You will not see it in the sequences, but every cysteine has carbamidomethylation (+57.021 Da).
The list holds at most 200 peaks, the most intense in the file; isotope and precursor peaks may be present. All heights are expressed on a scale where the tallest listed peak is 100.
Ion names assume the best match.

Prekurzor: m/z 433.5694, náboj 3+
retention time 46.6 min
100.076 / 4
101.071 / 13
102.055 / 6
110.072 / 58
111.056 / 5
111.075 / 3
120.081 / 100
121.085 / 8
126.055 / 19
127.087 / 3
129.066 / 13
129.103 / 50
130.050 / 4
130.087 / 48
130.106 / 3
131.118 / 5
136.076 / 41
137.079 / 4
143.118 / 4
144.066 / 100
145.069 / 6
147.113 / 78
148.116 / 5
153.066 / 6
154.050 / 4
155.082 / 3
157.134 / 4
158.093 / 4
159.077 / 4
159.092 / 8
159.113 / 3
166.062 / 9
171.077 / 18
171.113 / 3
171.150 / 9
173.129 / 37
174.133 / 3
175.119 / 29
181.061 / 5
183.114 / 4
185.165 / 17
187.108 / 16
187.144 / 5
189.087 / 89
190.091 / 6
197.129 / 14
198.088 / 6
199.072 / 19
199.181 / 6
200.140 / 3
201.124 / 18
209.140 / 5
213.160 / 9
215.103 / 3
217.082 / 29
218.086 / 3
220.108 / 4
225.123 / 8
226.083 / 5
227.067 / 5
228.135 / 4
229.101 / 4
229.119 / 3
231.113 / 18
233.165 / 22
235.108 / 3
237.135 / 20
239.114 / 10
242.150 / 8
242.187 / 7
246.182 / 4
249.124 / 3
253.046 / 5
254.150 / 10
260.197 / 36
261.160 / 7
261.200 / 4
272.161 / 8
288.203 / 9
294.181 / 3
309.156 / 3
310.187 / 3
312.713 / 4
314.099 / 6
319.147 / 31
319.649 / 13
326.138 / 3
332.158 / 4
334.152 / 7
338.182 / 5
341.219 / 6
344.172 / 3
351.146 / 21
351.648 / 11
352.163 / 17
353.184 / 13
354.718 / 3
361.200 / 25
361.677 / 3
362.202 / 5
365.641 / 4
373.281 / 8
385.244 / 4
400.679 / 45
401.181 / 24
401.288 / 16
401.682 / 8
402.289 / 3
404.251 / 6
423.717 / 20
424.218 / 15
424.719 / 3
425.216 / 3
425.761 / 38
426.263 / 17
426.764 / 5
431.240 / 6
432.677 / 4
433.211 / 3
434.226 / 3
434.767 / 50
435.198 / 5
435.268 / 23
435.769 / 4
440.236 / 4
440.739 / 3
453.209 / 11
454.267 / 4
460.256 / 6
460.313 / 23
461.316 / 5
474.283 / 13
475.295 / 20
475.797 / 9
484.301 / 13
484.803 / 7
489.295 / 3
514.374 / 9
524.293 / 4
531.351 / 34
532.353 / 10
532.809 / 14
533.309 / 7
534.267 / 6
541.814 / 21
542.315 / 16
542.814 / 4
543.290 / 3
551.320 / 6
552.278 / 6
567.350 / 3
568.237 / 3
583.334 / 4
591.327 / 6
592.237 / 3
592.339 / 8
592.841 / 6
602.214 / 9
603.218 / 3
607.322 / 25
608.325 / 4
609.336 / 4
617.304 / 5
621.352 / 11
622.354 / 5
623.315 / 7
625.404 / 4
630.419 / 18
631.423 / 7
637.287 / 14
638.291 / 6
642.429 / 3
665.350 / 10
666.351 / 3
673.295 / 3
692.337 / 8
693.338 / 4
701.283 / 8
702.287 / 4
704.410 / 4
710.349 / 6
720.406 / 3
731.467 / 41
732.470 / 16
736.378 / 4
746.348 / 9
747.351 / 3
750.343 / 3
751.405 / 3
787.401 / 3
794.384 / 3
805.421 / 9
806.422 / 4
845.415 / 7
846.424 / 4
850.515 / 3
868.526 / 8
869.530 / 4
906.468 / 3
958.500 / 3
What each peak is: imm H at 110.072, imm H iso1 at 111.075, y1-H2O at 129.103, y1-NH3 at 130.087, y1-H2O iso1 at 130.106, y1 at 147.113, y1 iso1 at 148.116, y3++ at 187.144, a2 at 189.087, a2 iso1 at 190.091, b2-H2O at 199.072, b2 at 217.082, b2 iso1 at 218.086, y2-H2O at 242.187, internal TVA-H2O at 254.150, y2 at 260.197, y2 iso1 at 261.200, internal TVA at 272.161, b3-H2O at 314.099, b6-H2O++ at 326.138, internal VHT at 338.182, internal DVH at 352.163, y3 at 373.281, internal ASLL at 385.244, y8-H2O++ at 425.761, y8-H2O++ iso1 at 426.263, y8-H2O++ iso2 at 426.764, internal TDVH at 453.209, y4 at 460.313, y4 iso1 at 461.316, y9-H2O++ at 475.295, y9-H2O++ iso1 at 475.797, y9++ at 484.301, y9++ iso1 at 484.803, y5 at 531.351, y5 iso1 at 532.353, y10-H2O++ at 532.809, y10-H2O++ iso1 at 533.309, y10++ at 541.814, y10++ iso1 at 542.315, y10++ iso2 at 542.814, b5 at 568.237, y11-H2O++ at 583.334, y11++ at 592.339, y11++ iso1 at 592.841, y6 at 630.419, y6 iso1 at 631.423, y7 at 731.467, y7 iso1 at 732.470, b7-H2O at 750.343, y8-H2O at 850.515, y8 at 868.526, y8 iso1 at 869.530
Sequence: DTDVHTVASLLK
Chance of being right: 0.99
PTMs: none
Monoisotopic mass: 1297.6878 Da
Matched intensity: 38%
Cleavages seen: 11 of 11
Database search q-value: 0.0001
Protein match: Rho GTPase-activating protein 25 (Arhgap25, Q8BYW1)
Neutral mass: 1297.686 Da

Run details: Sample species: Mus musculus. The sample: strain: T. gondii ME49 expressing GFP and luciferase; material: bone marrow-derived dendritic cells; treatment: Toxoplasma gondii infection; time: 2 h post-infection. Digestion protease: trypsin. Recorded with HCD fragmentation (instrument: Q Exactive HF).